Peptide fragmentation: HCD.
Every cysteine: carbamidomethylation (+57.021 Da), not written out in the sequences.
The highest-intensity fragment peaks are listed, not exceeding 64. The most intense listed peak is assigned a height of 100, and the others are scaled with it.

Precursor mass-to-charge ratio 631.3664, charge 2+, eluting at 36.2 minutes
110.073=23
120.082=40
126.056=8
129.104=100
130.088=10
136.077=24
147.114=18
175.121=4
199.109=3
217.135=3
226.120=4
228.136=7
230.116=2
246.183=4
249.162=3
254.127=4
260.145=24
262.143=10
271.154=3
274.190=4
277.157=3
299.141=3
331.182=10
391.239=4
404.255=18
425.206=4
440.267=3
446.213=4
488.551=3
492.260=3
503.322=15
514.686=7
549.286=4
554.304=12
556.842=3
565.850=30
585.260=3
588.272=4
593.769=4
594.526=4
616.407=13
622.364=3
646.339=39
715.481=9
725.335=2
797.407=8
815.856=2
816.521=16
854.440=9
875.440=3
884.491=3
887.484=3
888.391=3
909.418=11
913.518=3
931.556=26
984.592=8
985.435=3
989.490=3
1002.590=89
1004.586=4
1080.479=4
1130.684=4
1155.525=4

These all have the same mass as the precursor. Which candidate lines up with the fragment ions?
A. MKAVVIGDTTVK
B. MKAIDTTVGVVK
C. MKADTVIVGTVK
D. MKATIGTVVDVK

C.

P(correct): 0.99
Labelled peaks: 129.10 is y(1)-H2O, 130.09 is y(1)-NH3, 147.11 is y(1), 246.18 is y(2), 260.15 is b(2), 331.18 is b(3), 404.26 is y(4), 446.21 is b(4), 503.32 is y(5), 556.84 is y(11)-H2O^2, 565.85 is y(11)^2, 616.41 is y(6), 622.36 is p-H2O^2, 646.34 is b(6), 715.48 is y(7), 816.52 is y(8), 931.56 is y(9), 984.59 is y(10)-H2O, 1002.59 is y(10), 1130.68 is y(11)